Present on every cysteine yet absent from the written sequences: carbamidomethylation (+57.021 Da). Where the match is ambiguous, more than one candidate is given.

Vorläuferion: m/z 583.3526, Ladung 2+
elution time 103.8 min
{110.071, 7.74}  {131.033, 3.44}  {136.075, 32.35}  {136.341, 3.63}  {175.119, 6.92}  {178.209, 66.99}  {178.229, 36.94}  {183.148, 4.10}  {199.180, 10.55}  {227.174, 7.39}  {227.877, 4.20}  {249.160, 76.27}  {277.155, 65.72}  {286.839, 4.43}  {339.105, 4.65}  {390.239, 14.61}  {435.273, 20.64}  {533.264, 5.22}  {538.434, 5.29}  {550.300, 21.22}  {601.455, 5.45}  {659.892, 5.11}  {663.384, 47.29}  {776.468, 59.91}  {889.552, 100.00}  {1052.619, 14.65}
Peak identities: 136.075 Y immonium, 175.119 y1, 199.180 int(LI-CO), 227.174 int(LI), 249.160 a2, 277.155 b2, 390.239 b3, 435.273 y3, 550.300 y4, 663.384 y5, 776.468 y6, 889.552 y7, 1052.619 y8
Ranking:
#1 LYLILDFLR (0.99)
Chemical formula: C58H92N12O13; Intensity explained: 75%; Bond coverage: 7 of 8; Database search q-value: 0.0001

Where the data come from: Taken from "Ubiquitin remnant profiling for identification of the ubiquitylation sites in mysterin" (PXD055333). Organism of origin: Homo sapiens. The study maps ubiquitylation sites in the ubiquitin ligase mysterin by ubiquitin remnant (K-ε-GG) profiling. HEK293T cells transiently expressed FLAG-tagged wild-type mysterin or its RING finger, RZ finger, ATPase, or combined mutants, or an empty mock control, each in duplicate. Experimental condition: strain: HEK293T; material: cells; genotype: mysterin RING finger and RZ finger mutant (H4014N/H4509A) overexpression; extract: K-ε-GG ubiquitin remnant peptide enrichment. The peptides come from proteins digested with trypsin. The peptide ions were fragmented by HCD; the mass spectrometer was Orbitrap Fusion Lumos.